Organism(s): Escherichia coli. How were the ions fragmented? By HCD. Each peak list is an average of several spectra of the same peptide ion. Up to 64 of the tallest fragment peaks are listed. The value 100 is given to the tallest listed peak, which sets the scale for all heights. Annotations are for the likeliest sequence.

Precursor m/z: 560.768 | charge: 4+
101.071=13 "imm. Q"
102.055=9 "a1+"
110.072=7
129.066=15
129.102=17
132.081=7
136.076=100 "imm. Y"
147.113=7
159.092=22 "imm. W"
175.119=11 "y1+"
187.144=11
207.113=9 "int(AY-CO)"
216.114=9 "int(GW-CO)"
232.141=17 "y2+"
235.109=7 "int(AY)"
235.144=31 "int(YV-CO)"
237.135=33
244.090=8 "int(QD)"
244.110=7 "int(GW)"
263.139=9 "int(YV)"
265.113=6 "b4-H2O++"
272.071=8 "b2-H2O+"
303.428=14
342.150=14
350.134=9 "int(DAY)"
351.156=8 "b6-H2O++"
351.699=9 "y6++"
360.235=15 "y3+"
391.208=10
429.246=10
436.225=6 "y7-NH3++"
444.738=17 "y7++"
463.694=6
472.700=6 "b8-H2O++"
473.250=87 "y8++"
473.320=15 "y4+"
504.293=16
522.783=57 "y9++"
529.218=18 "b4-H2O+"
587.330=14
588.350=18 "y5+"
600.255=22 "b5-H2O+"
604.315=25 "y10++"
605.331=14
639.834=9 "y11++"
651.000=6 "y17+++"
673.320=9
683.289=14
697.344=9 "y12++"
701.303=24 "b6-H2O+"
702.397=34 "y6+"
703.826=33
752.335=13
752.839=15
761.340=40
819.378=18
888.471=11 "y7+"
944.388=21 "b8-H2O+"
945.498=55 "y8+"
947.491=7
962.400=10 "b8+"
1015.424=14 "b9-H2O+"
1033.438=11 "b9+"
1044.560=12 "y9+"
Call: EC(+57.02)TRATQDAYVGWNDIKGR - confident
Molecular formula: C94H146N30O32S
Monoisotopic mass: 2239.0440 Da